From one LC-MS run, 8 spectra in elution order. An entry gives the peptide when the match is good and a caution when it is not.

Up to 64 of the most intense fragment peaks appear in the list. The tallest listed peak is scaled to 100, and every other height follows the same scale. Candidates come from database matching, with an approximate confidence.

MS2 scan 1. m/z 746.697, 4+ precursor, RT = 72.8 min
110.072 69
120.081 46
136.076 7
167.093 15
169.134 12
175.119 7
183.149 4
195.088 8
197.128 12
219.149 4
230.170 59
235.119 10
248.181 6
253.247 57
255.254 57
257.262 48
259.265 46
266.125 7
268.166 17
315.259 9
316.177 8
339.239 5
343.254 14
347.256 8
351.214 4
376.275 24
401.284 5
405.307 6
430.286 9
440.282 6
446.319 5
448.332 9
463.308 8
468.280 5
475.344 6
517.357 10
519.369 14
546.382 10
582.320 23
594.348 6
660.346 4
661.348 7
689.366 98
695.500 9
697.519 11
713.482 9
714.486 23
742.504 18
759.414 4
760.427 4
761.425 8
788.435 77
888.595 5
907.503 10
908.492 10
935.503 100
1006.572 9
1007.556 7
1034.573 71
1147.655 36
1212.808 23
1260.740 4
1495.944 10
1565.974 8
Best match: [+229.1629]-VTVVNLK[+229.1629]PGQAPISVAINEMSK[+229.1629] as its M+1 isotope (confidence 45%); else anything else (confidence 55%)
Measured neutral mass: 2982.759 Da (M+1 peak)
Labelled peaks: y1 = 376.275; y2 = 463.308; y3 = 594.348; b2 = 430.286; b7 = 1212.808; b11 = 1565.974; b20++ = 1260.740; intact tag = 230.170

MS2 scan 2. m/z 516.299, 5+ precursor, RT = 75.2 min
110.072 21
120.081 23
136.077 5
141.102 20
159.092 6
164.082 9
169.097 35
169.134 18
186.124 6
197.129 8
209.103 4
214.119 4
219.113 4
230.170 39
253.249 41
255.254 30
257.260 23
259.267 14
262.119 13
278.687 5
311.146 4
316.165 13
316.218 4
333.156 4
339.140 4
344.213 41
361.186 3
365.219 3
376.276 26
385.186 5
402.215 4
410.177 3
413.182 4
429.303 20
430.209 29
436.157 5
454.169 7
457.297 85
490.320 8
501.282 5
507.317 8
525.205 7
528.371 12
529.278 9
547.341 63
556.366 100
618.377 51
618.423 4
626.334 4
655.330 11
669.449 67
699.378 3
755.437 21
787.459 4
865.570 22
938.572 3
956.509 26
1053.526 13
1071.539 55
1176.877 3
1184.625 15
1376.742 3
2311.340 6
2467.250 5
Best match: [+229.1629]-NLVLPVPAFNVIN[+0.9840]GGSHAGNK[+229.1629] (confidence 99%)
Cleavages seen: 13 of 20; Measured neutral mass: 2576.459 Da
Labelled peaks: y1 = 376.276; y2 = 490.320; y3 = 547.341; y4 = 618.377; y5 = 755.437; y8 = 956.509; y9 = 1071.539; y10 = 1184.625; b1 = 344.213; b2 = 457.297; b3 = 556.366; b4 = 669.449; b6 = 865.570; y9-H2O = 1053.526; a1 = 316.218; a2 = 429.303; a3 = 528.371; internal-PA-CO = 141.102; internal-PA = 169.097; internal-PV-CO = 169.134; internal-NV-CO = 186.124; internal-PV = 197.129; internal-HA = 209.103; internal-NV = 214.119; internal-AF = 219.113; internal-FN = 262.119; internal-PAF = 316.165; internal-AFN = 333.156; internal-GGSH = 339.140; internal-FNV = 361.186; internal-PVPA = 365.219; internal-PAFN = 430.209; internal-PAFNV = 529.278; internal-PVPAFN = 626.334; imm(H) = 110.072; imm(F) = 120.081; intact tag = 230.170

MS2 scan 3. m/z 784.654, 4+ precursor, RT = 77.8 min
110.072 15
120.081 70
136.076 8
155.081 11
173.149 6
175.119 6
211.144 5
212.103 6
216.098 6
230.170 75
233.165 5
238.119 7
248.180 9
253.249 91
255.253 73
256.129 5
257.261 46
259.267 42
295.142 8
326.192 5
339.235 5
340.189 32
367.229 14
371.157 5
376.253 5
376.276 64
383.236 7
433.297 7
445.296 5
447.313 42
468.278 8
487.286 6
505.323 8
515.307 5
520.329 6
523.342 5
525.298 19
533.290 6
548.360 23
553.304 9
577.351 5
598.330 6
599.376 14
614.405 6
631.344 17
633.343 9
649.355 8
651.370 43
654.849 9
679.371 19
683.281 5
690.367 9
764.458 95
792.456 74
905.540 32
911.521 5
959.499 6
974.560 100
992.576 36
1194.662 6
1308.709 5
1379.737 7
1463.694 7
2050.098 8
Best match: [+229.1629]-HTGPGILSMANAGPGTNGSQFFICTAK[+229.1629] (confidence 90%)
Measured neutral mass: 3134.587 Da
Labelled peaks: y1 = 376.276; y2 = 447.313; y3 = 548.360; y4 = 651.370; y4++ = 326.192; y5 = 764.458; y6 = 911.521; b1 = 367.229; b2 = 468.278; b3 = 525.298; b5 = 679.371; b5++ = 340.189; b6 = 792.456; b7 = 905.540; b8 = 992.576; b11++ = 654.849; b12 = 1379.737; b12++ = 690.367; b8-H2O = 974.560; b9-H2O++ = 553.304; a1 = 339.235; internal-GP = 155.081; internal-GPG = 212.103; internal-TN = 216.098; internal-TGP-H2O = 238.119; internal-TGP = 256.129; internal-FF = 295.142; imm(H) = 110.072; imm(F) = 120.081; intact tag = 230.170

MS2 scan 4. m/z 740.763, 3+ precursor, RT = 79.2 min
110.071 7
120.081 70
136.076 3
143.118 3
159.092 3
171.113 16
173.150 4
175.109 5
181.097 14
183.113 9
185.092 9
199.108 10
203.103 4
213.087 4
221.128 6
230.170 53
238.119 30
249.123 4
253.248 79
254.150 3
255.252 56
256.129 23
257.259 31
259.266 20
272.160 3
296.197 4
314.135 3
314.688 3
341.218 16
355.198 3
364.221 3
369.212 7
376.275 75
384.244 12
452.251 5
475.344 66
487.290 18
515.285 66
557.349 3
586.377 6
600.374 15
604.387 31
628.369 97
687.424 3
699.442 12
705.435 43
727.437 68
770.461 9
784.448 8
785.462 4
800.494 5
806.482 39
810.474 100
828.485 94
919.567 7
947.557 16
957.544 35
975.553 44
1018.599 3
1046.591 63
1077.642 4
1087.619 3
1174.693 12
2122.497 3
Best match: [+229.1629]-PGMLVTFAPTGLTTEVK[+229.1629] (confidence 99%)
Cleavages seen: 14 of 16; Measured neutral mass: 2219.267 Da
Labelled peaks: y1 = 376.275; y2 = 475.344; y3 = 604.387; y4 = 705.435; y5 = 806.482; y6 = 919.567; y8 = 1077.642; y9 = 1174.693; b2 = 384.244; b3 = 515.285; b4 = 628.369; b5 = 727.437; b6 = 828.485; b7 = 975.553; b8 = 1046.591; y3-H2O = 586.377; y4-H2O = 687.424; b6-H2O = 810.474; b7-H2O = 957.544; a3 = 487.290; a4 = 600.374; a5 = 699.442; a6 = 800.494; a7 = 947.557; a8 = 1018.599; internal-GL-CO = 143.118; internal-GL = 171.113; internal-TT-CO = 175.109; internal-PT-H2O = 181.097; internal-TT-H2O = 185.092; internal-PT = 199.108; internal-TT = 203.103; internal-TF-CO = 221.128; internal-PTG-H2O = 238.119; internal-TF = 249.123; internal-TGL-H2O = 254.150; internal-PTG = 256.129; internal-TGL = 272.160; internal-PTGL = 369.212; imm(F) = 120.081; intact tag = 230.170

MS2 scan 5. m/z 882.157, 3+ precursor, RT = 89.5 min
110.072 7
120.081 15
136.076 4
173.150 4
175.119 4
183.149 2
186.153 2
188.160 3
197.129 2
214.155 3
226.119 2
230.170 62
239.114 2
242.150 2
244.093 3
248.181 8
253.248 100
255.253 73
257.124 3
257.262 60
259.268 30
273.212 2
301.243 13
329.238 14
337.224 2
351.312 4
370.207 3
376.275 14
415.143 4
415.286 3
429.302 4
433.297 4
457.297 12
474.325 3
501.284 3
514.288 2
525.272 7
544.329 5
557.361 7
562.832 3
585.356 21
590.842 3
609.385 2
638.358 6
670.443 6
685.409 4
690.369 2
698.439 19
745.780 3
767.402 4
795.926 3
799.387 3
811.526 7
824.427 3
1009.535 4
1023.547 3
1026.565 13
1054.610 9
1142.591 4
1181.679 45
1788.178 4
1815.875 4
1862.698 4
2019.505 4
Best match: [+229.1629]-VQQLLQDFFN[+0.9840]GK[+229.1629]ELC[+45.9877]K[+229.1629] (confidence 90%)
Measured neutral mass: 2643.449 Da
Labelled peaks: y1 = 376.275; y2 = 525.272; y3 = 638.358; y4 = 767.402; y5++ = 562.832; y6 = 1181.679; y9++ = 795.926; b1 = 329.238; b2 = 457.297; b3 = 585.356; b4 = 698.439; b5 = 811.526; b7 = 1054.610; a1 = 301.243; a2 = 429.302; a3 = 557.361; a4 = 670.443; internal-QQL = 370.207; internal-GK[+229.1629]E = 544.329; imm(F) = 120.081; intact tag = 230.170

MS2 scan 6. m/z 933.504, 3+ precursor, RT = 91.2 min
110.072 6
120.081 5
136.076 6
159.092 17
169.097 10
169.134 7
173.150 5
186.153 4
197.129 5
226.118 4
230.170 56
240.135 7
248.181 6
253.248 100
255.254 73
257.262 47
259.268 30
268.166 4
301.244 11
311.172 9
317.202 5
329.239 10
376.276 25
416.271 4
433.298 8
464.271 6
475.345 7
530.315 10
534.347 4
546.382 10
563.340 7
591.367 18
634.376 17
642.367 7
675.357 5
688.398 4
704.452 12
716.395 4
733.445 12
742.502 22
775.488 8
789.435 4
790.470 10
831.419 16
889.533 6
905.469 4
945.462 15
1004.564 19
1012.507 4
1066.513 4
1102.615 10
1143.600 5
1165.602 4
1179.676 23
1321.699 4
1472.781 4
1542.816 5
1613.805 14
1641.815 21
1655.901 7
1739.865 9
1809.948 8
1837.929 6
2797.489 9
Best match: not identified
Measured neutral mass: 2797.490 Da

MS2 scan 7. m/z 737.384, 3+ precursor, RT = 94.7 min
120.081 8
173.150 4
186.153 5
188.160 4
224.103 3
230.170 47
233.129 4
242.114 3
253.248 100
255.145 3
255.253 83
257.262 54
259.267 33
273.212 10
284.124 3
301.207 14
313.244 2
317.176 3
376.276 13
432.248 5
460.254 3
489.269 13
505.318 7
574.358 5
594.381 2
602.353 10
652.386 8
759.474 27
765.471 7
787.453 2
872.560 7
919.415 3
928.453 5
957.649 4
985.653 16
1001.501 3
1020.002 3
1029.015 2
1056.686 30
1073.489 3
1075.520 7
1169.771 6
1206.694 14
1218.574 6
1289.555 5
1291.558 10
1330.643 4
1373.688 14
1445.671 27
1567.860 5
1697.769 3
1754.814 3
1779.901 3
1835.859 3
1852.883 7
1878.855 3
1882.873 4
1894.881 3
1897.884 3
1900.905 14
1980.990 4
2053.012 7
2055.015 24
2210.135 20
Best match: [+229.1629]-AMGIMNSFINDIFEK[+229.1629] with a sodium ion in place of a proton (+21.982 Da) (unlocalised) (confidence 90%)
Measured neutral mass: 2209.130 Da
Labelled peaks: y1 = 376.276; y2 = 505.318; y3 = 652.386; y4 = 765.471; b1 = 301.207; b2 = 432.248; b3 = 489.269; b4 = 602.353; b11 = 1445.671; a1 = 273.212; a4 = 574.358; precursor = 2210.135; imm(F) = 120.081; intact tag = 230.170

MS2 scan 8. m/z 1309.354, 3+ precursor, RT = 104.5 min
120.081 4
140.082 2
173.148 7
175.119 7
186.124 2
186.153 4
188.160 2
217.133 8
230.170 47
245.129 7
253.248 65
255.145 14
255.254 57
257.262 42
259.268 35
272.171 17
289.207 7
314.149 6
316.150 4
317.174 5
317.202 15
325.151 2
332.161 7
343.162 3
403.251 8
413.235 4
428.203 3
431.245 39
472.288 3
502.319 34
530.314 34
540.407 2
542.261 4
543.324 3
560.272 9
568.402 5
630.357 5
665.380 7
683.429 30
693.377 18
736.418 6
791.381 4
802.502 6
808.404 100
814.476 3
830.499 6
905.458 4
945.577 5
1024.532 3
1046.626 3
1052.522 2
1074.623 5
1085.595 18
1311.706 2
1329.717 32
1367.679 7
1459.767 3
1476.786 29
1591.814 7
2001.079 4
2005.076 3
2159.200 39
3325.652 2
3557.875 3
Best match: [+229.1629]-SNVYDPFSLDVWDPLK[+229.1629]DFPFPSSALSASLPR (confidence 75%); else anything else (confidence 25%)
Measured neutral mass: 3925.040 Da
Labelled peaks: y1 = 175.119; y2 = 272.171; y4 = 472.288; y5 = 543.324; y6 = 630.357; y8 = 814.476; y11 = 1085.595; y13 = 1329.717; y14 = 1476.786; y15 = 1591.814; y18 = 2159.200; b1 = 317.202; b2 = 431.245; b3 = 530.314; b4 = 693.377; b5 = 808.404; b6 = 905.458; b7 = 1052.522; b10 = 1367.679; y2-NH3 = 255.145; y13-H2O = 1311.706; y14-NH3 = 1459.767; b2-H2O = 413.235; b5-NH3 = 791.381; a1 = 289.207; a2 = 403.251; a3 = 502.319; a4 = 665.380; a7 = 1024.532; internal-PF-CO = 217.133; internal-PF = 245.129; internal-PFS-H2O = 314.149; internal-SLD = 316.150; internal-PFS = 332.161; internal-PSSA = 343.162; internal-PFSLD = 560.272; internal-PLK[+229.1629] = 568.402; internal-DPLK[+229.1629] = 683.429; internal-PLK[+229.1629]DF = 830.499; imm(F) = 120.081; intact tag = 230.170

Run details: Sample organism: Lathyrus oleraceus subsp. oleraceus. Proteins were proteolysed with trypsin. Instrument: Q Exactive.